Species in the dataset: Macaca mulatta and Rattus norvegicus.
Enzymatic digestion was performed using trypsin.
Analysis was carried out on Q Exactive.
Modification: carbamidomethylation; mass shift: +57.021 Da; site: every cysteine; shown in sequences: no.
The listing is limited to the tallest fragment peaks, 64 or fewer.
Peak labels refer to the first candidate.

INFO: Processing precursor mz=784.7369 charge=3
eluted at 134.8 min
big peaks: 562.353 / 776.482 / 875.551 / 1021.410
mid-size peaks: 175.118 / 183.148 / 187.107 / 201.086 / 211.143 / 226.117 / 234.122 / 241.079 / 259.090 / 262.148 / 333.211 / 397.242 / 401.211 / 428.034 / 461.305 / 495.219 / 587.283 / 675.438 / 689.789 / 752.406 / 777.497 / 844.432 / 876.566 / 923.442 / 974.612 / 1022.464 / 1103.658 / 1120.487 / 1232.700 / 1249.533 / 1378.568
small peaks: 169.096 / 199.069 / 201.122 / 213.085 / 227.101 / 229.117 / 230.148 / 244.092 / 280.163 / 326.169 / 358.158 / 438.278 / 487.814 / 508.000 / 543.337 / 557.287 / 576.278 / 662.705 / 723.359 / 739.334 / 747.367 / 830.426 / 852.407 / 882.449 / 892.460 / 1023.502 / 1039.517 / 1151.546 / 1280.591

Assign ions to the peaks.
333.211 is y(3), 461.305 is y(4), 562.353 is y(5), 675.438 is y(6), 776.482 is y(7), 875.551 is y(8), 438.278 is y(8)^2, 974.612 is y(9), 487.814 is y(9)^2, 1103.658 is y(10), 1232.700 is y(11), 201.086 is b(2), 1021.410 is b(9), 1120.487 is b(10), 1249.533 is b(11), 1378.568 is b(12), 689.789 is b(12)^2, 723.359 is b(7)-H3PO4, 852.407 is b(8)-H3PO4, 923.442 is b(9)-H3PO4, 1151.546 is b(11)-H3PO4, 576.278 is b(11)-H3PO4^2, 1280.591 is b(12)-H3PO4, 169.096 is SV-H2O internal, 187.107 is SV internal, 201.122 is VT internal, 229.117 is VE internal, 230.148 is TK internal, 241.079 is EE-H2O internal, 259.090 is EE internal, 358.158 is VEE internal

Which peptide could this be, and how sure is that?
  AES(ph)PVKEEAVEEVVTITKSVK [near certain]